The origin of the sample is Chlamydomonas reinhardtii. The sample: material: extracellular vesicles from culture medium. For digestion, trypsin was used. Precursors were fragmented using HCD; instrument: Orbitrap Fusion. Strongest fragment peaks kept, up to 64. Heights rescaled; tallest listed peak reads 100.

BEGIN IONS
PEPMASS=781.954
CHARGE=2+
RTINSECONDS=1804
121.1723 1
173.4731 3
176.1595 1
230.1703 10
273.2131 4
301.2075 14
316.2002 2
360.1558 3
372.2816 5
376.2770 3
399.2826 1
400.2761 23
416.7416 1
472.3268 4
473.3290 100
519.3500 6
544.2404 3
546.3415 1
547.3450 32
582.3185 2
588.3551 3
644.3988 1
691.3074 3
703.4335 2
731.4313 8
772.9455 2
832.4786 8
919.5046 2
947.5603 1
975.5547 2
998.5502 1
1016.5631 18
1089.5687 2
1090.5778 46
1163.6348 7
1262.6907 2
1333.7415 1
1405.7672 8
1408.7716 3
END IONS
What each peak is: 230.1703: whole tag, 273.2131: a(1), 301.2075: b(1), 360.1558: internal PFD, 372.2816: a(2), 376.2770: y(1), 400.2761: b(2), 416.7416: y(5)(2+), 473.3290: y(2), 519.3500: a(3), 544.2404: internal PSPFD, 547.3450: b(3), 582.3185: y(8)(2+), 588.3551: y(3), 644.3988: b(4), 703.4335: a(5), 731.4313: b(5), 772.9455: parent-H2O(2+), 832.4786: y(5), 919.5046: y(6), 947.5603: a(7), 975.5547: b(7), 998.5502: y(7)-H2O, 1016.5631: y(7), 1090.5778: b(8), 1163.6348: y(8), 1262.6907: y(9)
Proposed peptides: {"(tmt)-AVFPSPFDPK(tmt)": "99%"}
Modified residues: a TMT 6/10/11-plex tag on the N-terminus and a TMT 6/10/11-plex tag on K10; Measured neutral mass: 1561.893 Da